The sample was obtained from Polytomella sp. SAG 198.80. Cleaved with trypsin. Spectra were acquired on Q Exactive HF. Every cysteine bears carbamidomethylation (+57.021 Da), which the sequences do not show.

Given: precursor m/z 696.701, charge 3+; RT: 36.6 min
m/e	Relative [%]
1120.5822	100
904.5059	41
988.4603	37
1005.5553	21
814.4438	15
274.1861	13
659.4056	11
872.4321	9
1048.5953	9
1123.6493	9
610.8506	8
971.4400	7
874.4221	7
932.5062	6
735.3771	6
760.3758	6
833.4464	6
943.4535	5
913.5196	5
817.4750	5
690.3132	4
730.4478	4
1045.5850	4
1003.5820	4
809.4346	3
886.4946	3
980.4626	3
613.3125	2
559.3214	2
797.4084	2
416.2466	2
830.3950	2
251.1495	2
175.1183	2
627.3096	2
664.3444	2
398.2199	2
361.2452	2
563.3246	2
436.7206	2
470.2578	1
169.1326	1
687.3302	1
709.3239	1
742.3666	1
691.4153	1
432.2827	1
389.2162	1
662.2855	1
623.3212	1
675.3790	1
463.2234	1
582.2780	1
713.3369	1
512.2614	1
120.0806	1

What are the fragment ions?
904.51 -> y10 | 988.46 -> b9 | 659.41 -> y7 | 971.44 -> b9-NH3 | 874.42 -> b8 | 760.38 -> b6 | 817.48 -> y9 | 730.45 -> y8 | 1003.58 -> y11 | 886.49 -> y10-H2O | 613.31 -> b5 | 251.15 -> b2 | 627.31 -> b12-H2O^2 | 398.22 -> b3 | 361.25 -> y3 | 742.37 -> b6-H2O | 432.28 -> y4 | 512.26 -> b4 | 120.08 -> imm F

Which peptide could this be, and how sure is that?
1. LHFNTFGGNPVSSAGGLATLK (high)

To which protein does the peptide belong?
alanine--glyoxylate transaminase (PPAR00522_LOCUS1569, A0A6U0TKB8, Polytomella parva), residues 381 to 401.